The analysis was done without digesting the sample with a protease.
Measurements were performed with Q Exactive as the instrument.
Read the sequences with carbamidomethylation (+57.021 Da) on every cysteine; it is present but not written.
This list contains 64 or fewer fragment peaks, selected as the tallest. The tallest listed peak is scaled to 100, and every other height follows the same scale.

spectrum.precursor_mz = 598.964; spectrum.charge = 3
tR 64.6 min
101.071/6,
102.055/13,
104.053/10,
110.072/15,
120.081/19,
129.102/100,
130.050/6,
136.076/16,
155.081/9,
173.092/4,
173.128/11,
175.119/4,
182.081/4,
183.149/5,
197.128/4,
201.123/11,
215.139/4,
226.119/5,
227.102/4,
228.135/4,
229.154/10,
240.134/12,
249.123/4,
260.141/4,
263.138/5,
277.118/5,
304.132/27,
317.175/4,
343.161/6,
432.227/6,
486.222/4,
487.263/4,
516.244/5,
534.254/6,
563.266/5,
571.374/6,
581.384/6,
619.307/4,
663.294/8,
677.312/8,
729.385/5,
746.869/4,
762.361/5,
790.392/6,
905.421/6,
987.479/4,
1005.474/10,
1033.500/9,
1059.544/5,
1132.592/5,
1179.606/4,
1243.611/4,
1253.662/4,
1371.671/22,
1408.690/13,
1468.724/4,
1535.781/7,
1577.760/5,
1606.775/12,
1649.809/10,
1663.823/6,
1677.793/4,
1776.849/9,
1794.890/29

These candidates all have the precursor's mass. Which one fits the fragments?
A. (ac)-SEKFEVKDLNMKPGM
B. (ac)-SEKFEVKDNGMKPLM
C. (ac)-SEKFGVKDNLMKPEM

(ac)-SEKFEVKDLNMKPGM, candidate A.

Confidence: 99%
Assignments: a1 (102.055), imm. M (104.053), imm. F (120.081), b1 (130.050), y3 (304.132), DLN internal (343.161), y4 (432.227), b4-18 (516.244), b4 (534.254), y5 (563.266), b5 (663.294), y6 (677.312), b6 (762.361), y7 (790.392), y8 (905.421), b8-18 (987.479), b8 (1005.474), y9 (1033.500), y10 (1132.592), y11-18 (1243.611), y12 (1408.690)